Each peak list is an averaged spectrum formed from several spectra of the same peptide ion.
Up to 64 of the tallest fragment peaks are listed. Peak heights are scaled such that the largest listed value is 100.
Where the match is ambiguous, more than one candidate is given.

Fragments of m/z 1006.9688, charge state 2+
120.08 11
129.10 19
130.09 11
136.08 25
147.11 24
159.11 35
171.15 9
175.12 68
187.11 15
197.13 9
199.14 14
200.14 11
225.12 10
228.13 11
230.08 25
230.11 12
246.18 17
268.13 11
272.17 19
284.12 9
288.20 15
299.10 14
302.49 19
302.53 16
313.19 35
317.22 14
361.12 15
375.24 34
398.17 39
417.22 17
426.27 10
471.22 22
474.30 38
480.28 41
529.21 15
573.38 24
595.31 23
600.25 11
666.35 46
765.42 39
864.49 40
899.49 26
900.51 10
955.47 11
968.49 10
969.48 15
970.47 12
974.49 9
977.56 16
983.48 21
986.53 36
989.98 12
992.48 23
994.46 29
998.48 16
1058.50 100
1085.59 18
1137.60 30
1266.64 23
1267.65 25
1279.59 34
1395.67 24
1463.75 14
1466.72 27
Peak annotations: 147.11 (y1), 246.18 (y2), 317.22 (y3), 480.28 (y4), 595.31 (y5), 666.35 (y6), 765.42 (y7), 864.49 (y8), 977.56 (y9), 1137.60 (y10), 1266.64 (y11), 1395.67 (y12), 1466.72 (y13), 187.11 (b2), 129.10 (y1-H2O), 130.09 (y1-NH3), 284.12 (b3-H2O), 398.17 (b5-H2O), 529.21 (b6-H2O), 600.25 (b7-H2O), 159.11 (a2), 230.08 (int(DGG)), 361.12 (int(DGGM)), 136.08 (immonium Y), 1267.65 (y11 iso1)
Possible identities:
1. SVDGGMAEEC[+57.0215]IVVADYAVK - 99%
Molecular formula: C85H137N21O31S2
Matched intensity: 42%
Backbone bonds with an ion: 14 of 18
Protein's organism: Escherichia coli

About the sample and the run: Material from Escherichia coli was analysed. Fragmented by HCD.